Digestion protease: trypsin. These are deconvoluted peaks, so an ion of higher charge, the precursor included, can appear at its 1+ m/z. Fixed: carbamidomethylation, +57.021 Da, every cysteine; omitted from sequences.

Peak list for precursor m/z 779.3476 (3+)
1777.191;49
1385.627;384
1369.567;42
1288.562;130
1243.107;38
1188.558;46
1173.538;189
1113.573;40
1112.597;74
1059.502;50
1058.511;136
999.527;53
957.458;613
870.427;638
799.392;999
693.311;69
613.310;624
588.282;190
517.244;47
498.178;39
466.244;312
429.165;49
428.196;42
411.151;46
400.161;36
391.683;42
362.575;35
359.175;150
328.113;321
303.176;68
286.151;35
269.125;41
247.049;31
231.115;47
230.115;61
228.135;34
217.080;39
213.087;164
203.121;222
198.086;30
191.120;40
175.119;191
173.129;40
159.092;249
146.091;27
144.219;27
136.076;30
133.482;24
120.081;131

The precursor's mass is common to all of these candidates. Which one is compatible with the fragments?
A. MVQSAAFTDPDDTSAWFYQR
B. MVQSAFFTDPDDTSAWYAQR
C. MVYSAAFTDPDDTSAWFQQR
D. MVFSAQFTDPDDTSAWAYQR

Answer: A

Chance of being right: 0.99
What each peak is: [(120.081, "F immonium"), (136.076, "Y immonium"), (159.092, "W immonium"), (175.119, "y1"), (203.121, "a2"), (213.087, "int. DP"), (217.080, "int. TD"), (228.135, "int. VQ"), (230.115, "int. SAA"), (231.115, "b2"), (286.151, "y2-17"), (303.176, "y2"), (328.113, "int. DPD"), (359.175, "b3"), (391.683, "y5-17^2+"), (428.196, "b4-18"), (429.165, "int. TDPD"), (466.244, "y3"), (517.244, "b5"), (588.282, "b6"), (613.310, "y4"), (693.311, "y11^2+"), (799.392, "y5"), (870.427, "y6"), (957.458, "y7"), (1058.511, "y8"), (1173.538, "y9"), (1288.562, "y10"), (1385.627, "y11")]